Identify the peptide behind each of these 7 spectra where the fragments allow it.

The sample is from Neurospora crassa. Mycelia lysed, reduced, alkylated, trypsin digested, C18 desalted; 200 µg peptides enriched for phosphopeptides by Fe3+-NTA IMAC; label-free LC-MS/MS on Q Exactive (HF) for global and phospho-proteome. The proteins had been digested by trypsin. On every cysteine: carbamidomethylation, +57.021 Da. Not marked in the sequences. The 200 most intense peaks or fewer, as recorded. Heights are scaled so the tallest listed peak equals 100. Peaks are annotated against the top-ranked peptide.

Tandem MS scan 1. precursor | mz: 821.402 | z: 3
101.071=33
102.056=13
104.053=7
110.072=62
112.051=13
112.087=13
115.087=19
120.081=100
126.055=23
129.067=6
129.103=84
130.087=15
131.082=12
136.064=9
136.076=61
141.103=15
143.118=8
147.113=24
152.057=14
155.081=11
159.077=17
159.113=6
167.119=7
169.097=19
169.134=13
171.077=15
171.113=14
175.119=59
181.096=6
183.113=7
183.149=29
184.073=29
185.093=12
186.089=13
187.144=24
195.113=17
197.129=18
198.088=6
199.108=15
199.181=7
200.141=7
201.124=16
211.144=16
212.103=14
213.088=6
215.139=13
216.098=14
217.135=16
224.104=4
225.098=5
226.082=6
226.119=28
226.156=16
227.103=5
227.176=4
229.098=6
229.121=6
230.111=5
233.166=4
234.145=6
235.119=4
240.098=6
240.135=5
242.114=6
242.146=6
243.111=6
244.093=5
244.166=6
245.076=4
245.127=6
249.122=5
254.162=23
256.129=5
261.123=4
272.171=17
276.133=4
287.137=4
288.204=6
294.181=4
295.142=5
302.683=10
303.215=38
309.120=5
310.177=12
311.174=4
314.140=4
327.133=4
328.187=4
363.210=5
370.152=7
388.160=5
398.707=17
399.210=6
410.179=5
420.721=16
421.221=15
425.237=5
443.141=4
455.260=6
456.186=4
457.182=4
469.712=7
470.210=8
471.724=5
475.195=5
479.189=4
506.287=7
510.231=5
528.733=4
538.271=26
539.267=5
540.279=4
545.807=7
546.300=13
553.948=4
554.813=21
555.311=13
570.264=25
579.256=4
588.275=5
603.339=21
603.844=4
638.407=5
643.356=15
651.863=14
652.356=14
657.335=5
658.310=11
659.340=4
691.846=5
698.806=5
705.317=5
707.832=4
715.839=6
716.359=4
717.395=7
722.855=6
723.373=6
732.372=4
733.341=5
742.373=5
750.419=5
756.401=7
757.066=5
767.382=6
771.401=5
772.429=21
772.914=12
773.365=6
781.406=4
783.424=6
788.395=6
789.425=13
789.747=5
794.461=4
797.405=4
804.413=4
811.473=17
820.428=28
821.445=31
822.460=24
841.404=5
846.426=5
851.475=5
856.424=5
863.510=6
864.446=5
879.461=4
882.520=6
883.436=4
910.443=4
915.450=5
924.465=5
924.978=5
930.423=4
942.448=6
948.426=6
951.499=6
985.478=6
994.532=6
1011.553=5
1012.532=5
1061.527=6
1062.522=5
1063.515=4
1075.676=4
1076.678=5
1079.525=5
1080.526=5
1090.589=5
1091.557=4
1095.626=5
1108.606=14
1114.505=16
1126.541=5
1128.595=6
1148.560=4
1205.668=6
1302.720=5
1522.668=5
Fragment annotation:
- imm(H), 110.072
- imm(Y), 136.076
- y(1), 175.119
- y(2), 303.215
- imm(Q), 101.071
- b(5)-H3PO4, 570.264
- y(11)++, 603.339
- y(14)++, 772.429
- y(10)++, 554.813
- y(5), 643.356
- y(12)++, 651.863
- y(10), 1108.606
- y(4), 546.300
- imm(R-NH3), 112.087
- y(10)++ isotope, 555.311
- y(10)-H2O++, 545.807
- y(9)++, 506.287
- b(3)-H3PO4, 370.152
- b(8)-H3PO4, 948.426
- y(11), 1205.668
- y(7)-H2O, 783.424
- b(4)-H3PO4++, 229.098
- y(9)-NH3, 994.532
- y(12), 1302.720
- b(6)-H3PO4, 733.341
- int. YHS, 388.160
- y(9), 1011.553
- int. ASP, 256.129
- y(10)-H2O, 1090.589
- b(4)-H3PO4, 457.182
- y(11)++ isotope, 603.844
Putative peptide: S[Phospho]YHSIYSQIPPPPLASPQDKR selected as M+1, 70% or SYHS[Phospho]IYSQIPPPPLASPQDKR selected as M+1, 20%
Too few site-determining ions to place the modification firmly.

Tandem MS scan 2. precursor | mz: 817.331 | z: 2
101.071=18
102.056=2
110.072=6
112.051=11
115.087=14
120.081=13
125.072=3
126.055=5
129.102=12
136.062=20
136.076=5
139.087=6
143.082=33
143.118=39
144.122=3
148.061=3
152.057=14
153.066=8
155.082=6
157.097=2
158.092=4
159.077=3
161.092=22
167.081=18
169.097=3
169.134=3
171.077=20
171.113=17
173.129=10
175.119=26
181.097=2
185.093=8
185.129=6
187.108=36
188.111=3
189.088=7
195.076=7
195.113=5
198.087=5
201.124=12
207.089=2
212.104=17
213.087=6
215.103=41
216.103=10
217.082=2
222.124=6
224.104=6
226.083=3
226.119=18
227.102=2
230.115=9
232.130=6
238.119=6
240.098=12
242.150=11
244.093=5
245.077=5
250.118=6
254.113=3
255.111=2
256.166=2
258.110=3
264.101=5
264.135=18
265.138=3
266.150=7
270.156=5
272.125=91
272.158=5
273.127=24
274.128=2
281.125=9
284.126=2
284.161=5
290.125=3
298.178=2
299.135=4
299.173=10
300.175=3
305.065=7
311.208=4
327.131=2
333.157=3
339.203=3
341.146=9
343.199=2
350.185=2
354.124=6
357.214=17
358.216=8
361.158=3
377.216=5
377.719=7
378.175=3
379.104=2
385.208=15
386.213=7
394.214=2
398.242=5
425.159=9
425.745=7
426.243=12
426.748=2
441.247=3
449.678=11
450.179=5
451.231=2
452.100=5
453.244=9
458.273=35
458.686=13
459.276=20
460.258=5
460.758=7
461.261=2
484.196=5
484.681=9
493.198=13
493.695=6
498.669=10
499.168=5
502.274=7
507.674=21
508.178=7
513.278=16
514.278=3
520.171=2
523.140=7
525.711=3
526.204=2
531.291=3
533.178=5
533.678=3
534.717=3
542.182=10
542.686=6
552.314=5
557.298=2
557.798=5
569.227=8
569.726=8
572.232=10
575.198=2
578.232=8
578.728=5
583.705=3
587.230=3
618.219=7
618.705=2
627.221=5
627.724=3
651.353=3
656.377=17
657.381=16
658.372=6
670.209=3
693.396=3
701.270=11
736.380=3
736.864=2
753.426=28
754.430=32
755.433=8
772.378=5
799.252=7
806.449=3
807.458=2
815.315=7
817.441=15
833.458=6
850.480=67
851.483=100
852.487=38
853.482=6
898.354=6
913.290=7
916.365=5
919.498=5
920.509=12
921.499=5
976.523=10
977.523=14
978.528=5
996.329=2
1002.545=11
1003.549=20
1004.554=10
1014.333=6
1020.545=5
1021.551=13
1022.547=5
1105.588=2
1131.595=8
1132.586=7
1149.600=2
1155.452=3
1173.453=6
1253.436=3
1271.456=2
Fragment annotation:
- y(2)-H2O, 143.082
- y(2), 161.092
- b(8)++, 507.674
- b(8)-H3PO4++, 458.686
- imm(F), 120.081
- b(6)-H3PO4, 701.270
- b(9)-H2O++, 542.182
- b(5)-H3PO4, 572.232
- b(8)-H2O++, 498.669
- b(4)-H3PO4, 425.159
- b(7)-H3PO4, 815.315
- b(8)++ isotope, 508.178
- b(2), 305.065
- b(6), 799.252
- b(4), 523.140
- b(7), 913.290
- imm(H), 110.072
- b(3)-H3PO4, 354.124
- y(3), 232.130
- b(8), 1014.333
- b(9)-H2O++ isotope, 542.686
- b(3), 452.100
- b(8)-H3PO4, 916.365
- b(8)-H2O++ isotope, 499.168
- b(5), 670.209
- b(11)-H2O, 1271.456
- imm(E), 102.056
- b(8)-H2O, 996.329
- b(2)-H3PO4, 207.089
Putative peptide: S[Phospho]HM[Oxidation]AFENTSTSIAAA, 90%

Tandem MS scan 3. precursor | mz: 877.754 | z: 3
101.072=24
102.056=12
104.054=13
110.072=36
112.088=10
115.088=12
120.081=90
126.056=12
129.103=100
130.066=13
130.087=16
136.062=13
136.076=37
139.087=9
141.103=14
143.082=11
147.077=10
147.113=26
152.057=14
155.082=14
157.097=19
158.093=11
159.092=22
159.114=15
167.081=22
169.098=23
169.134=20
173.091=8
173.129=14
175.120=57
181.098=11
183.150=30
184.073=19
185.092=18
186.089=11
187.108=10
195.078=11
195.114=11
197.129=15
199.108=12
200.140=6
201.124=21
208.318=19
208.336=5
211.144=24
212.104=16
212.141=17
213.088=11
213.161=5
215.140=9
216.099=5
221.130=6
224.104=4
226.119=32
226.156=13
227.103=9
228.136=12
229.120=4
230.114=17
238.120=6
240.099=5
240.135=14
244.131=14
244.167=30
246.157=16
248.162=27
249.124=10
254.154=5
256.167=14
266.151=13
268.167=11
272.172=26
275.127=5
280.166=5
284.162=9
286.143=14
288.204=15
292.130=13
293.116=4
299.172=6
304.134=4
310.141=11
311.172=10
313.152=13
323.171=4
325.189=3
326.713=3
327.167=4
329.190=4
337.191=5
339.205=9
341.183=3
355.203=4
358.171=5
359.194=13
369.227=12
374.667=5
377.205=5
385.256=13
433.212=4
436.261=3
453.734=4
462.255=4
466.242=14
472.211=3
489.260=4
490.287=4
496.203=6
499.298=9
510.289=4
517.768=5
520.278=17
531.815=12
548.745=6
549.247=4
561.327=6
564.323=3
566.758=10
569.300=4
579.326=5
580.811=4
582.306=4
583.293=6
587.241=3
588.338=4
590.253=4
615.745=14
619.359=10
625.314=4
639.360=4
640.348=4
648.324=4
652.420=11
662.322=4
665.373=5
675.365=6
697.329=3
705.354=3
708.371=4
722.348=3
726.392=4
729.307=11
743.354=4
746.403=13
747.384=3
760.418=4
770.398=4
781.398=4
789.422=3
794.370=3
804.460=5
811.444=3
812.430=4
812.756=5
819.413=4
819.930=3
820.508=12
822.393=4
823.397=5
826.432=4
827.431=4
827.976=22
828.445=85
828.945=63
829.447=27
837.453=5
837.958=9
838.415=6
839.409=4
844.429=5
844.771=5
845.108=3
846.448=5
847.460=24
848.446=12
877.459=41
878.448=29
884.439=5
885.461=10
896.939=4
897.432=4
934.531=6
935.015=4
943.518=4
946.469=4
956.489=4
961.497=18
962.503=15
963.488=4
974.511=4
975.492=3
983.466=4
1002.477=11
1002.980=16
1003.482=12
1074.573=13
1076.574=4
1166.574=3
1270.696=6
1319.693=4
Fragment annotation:
- y(1)-H2O, 129.103
- imm(F), 120.081
- y(2), 248.162
- y(1), 147.113
- y(8), 847.460
- imm(Q), 101.072
- imm(W), 159.092
- y(9), 961.497
- y(1)-NH3, 130.087
- y(9) isotope, 962.503
- b(5)-H2O++, 286.143
- y(7), 746.403
- y(3)-H2O, 359.194
- imm(E), 102.056
- b(2), 249.124
- y(6), 675.365
- a(2), 221.130
- y(5), 561.327
- y(3), 377.205
- b(9)-H2O, 956.489
- y(4), 490.287
- b(9), 974.511
Putative peptide: FTDKPNGLTVTQT[Phospho]WNTANALETK selected as M+1, 30% or FTDKPNGLT[Phospho]VTQTWNTANALETK selected as M+1, 25% or FTDKPNGLTVT[Phospho]QTWNTANALETK selected as M+1, 15% or FTDKPN[Deamidated]GLT[Phospho]VTQTWNTANALETK, 10%

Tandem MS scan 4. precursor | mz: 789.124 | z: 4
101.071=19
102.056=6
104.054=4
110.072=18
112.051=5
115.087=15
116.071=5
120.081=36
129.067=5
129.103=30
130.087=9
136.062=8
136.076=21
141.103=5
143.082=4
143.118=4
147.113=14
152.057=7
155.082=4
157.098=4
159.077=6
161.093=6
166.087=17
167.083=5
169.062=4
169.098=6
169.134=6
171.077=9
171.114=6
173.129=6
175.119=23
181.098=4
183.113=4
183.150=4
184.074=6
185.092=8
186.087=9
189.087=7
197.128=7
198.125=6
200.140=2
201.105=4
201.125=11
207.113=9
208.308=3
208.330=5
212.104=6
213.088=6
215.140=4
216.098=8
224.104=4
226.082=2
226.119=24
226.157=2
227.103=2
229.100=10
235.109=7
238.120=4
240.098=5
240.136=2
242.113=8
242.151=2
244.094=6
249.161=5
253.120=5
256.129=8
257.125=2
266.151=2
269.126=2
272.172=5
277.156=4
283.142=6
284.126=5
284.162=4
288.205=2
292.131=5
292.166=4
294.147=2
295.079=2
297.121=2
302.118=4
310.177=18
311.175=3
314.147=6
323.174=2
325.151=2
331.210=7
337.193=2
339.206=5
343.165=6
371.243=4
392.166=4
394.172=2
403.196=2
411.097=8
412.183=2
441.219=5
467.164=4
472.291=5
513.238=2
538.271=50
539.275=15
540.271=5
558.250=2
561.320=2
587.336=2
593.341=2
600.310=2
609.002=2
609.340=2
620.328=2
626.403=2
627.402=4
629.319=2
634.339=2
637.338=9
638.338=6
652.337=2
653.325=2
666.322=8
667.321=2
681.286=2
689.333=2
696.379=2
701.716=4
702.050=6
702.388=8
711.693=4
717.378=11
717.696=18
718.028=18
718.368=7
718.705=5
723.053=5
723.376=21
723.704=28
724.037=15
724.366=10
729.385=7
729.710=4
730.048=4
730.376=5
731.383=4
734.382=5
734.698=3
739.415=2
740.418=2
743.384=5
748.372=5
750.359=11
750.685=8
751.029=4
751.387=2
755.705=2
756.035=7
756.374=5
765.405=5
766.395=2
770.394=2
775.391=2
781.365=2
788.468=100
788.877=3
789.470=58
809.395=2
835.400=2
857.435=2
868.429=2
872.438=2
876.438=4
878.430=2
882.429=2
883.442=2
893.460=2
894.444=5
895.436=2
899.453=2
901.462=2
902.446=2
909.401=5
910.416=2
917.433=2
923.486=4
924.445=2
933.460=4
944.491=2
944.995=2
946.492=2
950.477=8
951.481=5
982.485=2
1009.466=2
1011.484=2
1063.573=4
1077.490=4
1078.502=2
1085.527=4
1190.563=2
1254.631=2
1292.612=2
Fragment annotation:
- y(4), 538.271
- y(1)-H2O, 129.103
- imm(Y), 136.076
- imm(Q), 101.071
- imm(H), 110.072
- y(2), 310.177
- y(4) isotope, 539.275
- y(1), 147.113
- y(5), 637.338
- y(1)-NH3, 130.087
- y(8), 950.477
- b(3)-H2O, 242.113
- int. GQQ, 314.147
- b(4)-H2O, 343.165
- imm(E), 102.056
- y(5) isotope, 638.338
- b(2), 159.077
- y(6)-NH3, 748.372
- y(6), 765.405
- y(8) isotope, 951.481
- int. IPQ, 339.206
- y(3), 441.219
- y(8)-NH3, 933.460
- int. PMY, 392.166
- y(9), 1063.573
- y(7)-NH3, 876.438
- y(2)-H2O, 292.166
- imm(M), 104.054
- b(9)-H3PO4, 857.435
- y(7), 893.460
- b(6)-H2O, 558.250
Putative peptide: ASTTSQLS[Phospho]VDLEDEHGIPQIGQQVPMYK selected as M+2, 45% or ASTTS[Phospho]QLSVDLEDEHGIPQIGQQVPMYK selected as M+2, 15% or AST[Phospho]TSQLSVDLEDEHGIPQIGQQVPMYK selected as M+2, 15% or ASTT[Phospho]SQLSVDLEDEHGIPQIGQQVPMYK selected as M+2, 10%
Too few site-determining ions to place the modification firmly.

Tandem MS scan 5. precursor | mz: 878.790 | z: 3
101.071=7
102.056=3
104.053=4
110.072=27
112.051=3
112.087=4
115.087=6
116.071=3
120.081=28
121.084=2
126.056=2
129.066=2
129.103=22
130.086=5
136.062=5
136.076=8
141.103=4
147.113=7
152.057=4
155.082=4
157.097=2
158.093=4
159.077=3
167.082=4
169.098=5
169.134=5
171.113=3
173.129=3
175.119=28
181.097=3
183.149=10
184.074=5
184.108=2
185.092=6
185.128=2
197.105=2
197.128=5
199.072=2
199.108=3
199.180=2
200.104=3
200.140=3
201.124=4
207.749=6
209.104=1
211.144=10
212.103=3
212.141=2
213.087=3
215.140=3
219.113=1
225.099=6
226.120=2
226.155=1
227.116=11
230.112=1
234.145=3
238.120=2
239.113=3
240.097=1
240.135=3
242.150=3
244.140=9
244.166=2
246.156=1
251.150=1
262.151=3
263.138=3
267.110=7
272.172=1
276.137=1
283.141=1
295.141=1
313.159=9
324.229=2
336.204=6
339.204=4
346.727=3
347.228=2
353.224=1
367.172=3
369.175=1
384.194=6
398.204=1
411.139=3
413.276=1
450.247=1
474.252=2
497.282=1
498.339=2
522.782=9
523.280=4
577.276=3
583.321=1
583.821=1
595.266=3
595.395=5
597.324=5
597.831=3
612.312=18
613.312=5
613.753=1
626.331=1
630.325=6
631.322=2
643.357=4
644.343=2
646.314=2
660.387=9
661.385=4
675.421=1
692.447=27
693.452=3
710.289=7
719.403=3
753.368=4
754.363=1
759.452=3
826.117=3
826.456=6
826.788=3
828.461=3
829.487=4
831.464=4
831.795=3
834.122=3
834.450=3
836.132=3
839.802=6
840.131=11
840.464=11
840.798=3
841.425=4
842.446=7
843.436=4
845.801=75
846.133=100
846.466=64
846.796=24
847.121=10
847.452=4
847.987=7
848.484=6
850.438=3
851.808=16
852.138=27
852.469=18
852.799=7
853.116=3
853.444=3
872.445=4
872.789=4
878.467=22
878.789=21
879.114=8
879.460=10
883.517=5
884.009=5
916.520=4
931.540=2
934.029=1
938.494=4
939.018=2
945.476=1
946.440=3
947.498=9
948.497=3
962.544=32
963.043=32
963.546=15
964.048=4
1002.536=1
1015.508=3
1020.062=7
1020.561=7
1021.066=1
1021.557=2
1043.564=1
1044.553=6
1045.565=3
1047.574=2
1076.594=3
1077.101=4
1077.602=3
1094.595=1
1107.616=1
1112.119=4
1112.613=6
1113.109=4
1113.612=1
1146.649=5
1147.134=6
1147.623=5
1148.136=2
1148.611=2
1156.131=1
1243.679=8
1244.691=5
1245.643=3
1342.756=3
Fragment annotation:
- parent-H3PO4+++ isotope, 846.133
- parent-H3PO4+++, 845.801
- parent-H3PO4+++ 2nd isotope, 846.466
- y(18)++, 962.544
- y(18)++ isotope, 963.043
- y(1), 175.119
- imm(F), 120.081
- parent-H3PO4+++ 3rd isotope, 846.796
- b(6)-H3PO4, 612.312
- y(18)++ 2nd isotope, 963.546
- b(2)-NH3, 227.116
- int. PI, 211.144
- int. PI-CO, 183.149
- b(2), 244.140
- y(5), 660.387
- b(3)-H3PO4, 313.159
- y(11), 1243.679
- b(6), 710.289
- y(19)++ isotope, 1020.561
- y(19)++, 1020.062
- imm(Q), 101.071
- y(15)++, 847.987
- y(21)++ isotope, 1112.613
- b(4)-H3PO4, 384.194
- int. PS, 185.092
- y(15)++ isotope, 848.484
- y(11) isotope, 1244.691
- b(12)-H3PO4++, 597.324
- int. PV, 197.128
- int. PV-CO, 169.134
- int. AP, 169.098
- y(10), 1146.649
- y(16)++, 883.517
- b(6)-H3PO4 isotope, 613.312
- y(21)++, 1112.119
- y(5)-NH3, 643.357
- imm(R-NH3), 112.087
- y(1)-NH3, 158.093
- parent-H2O+++, 872.445
- b(9)-H3PO4, 841.425
- y(20)++ isotope, 1077.101
- y(5) isotope, 661.385
- int. PIQ, 339.204
- y(21)++ 2nd isotope, 1113.109
- int. AP-CO, 141.103
- b(19)-H3PO4++, 938.494
- y(18)++ 3rd isotope, 964.048
- int. PS-H2O, 167.082
- y(6), 759.452
- int. AV, 171.113
- y(20)++, 1076.594
- b(3), 411.139
- int. GT, 159.077
- b(5), 595.266
- int. QT-H2O, 212.103
- int. IQ, 242.150
- y(12), 1342.756
- y(20)++ 2nd isotope, 1077.602
- b(12)-H3PO4++ isotope, 597.831
- imm(F) isotope, 121.084
- int. PS-CO, 157.097
- b(12)++, 646.314
- int. AL, 185.128
- y(8), 931.540
- int. QT, 230.112
- y(21)++ 3rd isotope, 1113.612
- b(5)-H3PO4, 497.282
- b(21)-H3PO4++, 1043.564
- y(17)++, 934.029
- y(19)++ 2nd isotope, 1021.066
- int. QF, 276.137
- y(3), 450.247
- b(22)-H3PO4++, 1107.616
Putative peptide: SRS[Phospho]ALDGTAPVRVPSQTAVPIQFR selected as M+1, 95%

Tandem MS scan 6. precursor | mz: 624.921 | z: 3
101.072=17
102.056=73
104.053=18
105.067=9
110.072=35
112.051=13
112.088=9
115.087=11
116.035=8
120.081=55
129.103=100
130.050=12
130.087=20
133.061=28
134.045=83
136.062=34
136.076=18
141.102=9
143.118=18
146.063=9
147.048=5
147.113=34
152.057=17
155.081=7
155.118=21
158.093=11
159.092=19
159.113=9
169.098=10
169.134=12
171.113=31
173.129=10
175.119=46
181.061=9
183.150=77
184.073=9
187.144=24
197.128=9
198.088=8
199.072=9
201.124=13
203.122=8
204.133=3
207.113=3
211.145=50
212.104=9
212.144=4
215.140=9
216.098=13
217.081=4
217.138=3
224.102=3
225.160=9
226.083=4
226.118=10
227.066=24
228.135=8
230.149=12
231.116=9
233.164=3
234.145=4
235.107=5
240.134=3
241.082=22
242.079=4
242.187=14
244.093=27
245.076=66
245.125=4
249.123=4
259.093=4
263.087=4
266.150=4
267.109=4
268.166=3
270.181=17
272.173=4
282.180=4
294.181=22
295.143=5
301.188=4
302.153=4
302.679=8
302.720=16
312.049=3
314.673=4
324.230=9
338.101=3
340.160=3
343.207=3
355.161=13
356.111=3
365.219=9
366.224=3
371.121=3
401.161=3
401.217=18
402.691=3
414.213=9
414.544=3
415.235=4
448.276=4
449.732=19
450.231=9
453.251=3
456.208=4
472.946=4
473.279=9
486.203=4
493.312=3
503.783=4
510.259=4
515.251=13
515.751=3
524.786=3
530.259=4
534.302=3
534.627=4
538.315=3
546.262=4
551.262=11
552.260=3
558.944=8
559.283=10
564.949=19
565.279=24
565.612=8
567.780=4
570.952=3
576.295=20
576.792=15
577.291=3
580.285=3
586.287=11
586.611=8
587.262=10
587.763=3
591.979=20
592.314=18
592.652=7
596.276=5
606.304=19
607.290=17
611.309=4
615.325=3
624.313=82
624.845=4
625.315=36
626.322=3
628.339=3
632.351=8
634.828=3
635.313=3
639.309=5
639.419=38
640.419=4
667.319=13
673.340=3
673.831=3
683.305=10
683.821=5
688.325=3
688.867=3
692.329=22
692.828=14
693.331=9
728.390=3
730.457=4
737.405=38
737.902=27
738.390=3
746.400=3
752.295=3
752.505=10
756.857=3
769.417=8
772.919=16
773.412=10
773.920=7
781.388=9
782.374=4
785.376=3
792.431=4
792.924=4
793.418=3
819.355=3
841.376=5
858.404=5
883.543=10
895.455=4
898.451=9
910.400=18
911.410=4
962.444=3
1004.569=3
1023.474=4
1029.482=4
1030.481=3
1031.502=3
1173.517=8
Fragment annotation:
- y(1), 134.045
- a(2), 183.150
- imm(E), 102.056
- y(2)-H2O, 245.076
- b(2), 211.145
- imm(H), 110.072
- b(13)-H3PO4++, 692.329
- b(11)-H3PO4++, 606.304
- b(8)++, 449.732
- imm(M), 104.053
- b(13)-H3PO4++ isotope, 692.828
- b(9)++, 515.251
- b(8)++ isotope, 450.231
- b(13)-H3PO4++ 2nd isotope, 693.331
- b(3), 324.230
- b(8), 898.451
- b(7), 769.417
- b(6), 632.351
- y(1)-H2O, 116.035
- b(9), 1029.482
- y(2), 263.087
- b(9)++ isotope, 515.751
- b(6)-NH3, 615.325
- b(14)-H3PO4++, 756.857
- b(9) isotope, 1030.481
Putative peptide: PLLNGHHEMLS[Phospho]GDEED, 99%

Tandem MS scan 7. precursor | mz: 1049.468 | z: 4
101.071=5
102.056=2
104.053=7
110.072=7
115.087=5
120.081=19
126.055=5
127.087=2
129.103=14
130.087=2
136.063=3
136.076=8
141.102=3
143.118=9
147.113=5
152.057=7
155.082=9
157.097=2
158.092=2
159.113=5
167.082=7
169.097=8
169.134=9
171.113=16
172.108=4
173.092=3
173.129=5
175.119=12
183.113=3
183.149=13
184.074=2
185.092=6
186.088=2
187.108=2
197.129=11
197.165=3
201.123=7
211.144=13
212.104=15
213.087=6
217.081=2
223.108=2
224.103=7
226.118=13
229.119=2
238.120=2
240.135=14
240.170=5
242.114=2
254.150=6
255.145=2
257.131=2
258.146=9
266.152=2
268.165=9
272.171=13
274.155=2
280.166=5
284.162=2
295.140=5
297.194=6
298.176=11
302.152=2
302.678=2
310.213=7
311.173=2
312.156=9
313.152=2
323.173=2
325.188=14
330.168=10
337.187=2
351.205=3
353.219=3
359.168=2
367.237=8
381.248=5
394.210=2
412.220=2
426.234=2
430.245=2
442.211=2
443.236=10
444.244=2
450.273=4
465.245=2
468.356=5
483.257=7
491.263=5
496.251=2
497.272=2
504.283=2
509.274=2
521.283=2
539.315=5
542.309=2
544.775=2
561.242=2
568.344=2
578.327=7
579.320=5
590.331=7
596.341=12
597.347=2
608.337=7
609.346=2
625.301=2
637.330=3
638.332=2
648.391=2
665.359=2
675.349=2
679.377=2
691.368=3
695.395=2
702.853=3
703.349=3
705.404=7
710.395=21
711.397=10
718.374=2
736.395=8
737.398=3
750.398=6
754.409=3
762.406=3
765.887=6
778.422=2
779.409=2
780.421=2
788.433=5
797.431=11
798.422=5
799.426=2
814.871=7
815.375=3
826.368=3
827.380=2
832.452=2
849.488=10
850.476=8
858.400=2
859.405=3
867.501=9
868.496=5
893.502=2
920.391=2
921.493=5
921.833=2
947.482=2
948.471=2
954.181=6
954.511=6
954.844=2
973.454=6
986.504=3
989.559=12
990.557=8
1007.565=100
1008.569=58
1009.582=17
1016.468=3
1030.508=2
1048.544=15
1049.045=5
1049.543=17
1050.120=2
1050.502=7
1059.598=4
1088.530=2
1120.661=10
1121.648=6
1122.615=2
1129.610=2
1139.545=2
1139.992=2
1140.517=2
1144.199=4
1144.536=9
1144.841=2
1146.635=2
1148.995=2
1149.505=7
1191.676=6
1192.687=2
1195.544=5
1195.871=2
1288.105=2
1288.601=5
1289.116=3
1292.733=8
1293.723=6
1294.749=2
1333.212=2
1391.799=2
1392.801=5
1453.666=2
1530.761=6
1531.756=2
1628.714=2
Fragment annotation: -
Putative peptide: unassigned